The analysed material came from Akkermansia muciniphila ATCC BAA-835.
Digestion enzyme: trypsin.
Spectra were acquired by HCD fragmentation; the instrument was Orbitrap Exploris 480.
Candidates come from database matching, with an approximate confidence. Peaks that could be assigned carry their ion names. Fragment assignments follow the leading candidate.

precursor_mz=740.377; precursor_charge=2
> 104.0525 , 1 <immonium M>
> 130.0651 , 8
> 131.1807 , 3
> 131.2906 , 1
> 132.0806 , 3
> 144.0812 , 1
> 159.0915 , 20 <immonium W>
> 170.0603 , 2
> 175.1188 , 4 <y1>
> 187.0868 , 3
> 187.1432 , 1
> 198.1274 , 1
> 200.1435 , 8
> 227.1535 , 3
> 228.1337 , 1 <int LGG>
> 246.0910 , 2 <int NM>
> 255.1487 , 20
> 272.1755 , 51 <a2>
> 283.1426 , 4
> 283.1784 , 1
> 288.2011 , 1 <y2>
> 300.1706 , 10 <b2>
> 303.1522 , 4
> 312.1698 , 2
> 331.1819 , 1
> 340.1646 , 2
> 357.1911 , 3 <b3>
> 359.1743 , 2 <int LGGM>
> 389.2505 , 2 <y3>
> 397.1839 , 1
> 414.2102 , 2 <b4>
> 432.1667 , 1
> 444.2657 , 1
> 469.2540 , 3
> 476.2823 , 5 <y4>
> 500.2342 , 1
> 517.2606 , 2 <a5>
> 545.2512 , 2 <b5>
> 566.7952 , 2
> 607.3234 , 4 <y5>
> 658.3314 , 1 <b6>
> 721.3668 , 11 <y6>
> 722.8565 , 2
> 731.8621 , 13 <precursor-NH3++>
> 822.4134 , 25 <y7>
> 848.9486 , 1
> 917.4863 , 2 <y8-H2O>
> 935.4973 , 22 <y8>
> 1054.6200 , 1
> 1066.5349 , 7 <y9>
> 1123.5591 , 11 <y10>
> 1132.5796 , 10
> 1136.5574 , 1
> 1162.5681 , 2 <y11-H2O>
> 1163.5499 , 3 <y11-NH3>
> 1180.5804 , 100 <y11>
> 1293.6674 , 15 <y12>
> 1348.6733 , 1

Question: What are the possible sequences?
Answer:
1) WLGGMLTNMSTIR [99%]

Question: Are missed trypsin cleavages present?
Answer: There are none.

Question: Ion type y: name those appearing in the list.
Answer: y1, y2, y3, y4, y5, y6, y7, y8, y9, y10, y11 and y12.

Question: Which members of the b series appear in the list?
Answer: b2, b3, b4, b5 and b6.

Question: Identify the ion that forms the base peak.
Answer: m/z 1180.5804 is labelled y11, which refers to the last 11 residues (GGMLTNMSTIR), charge 1+.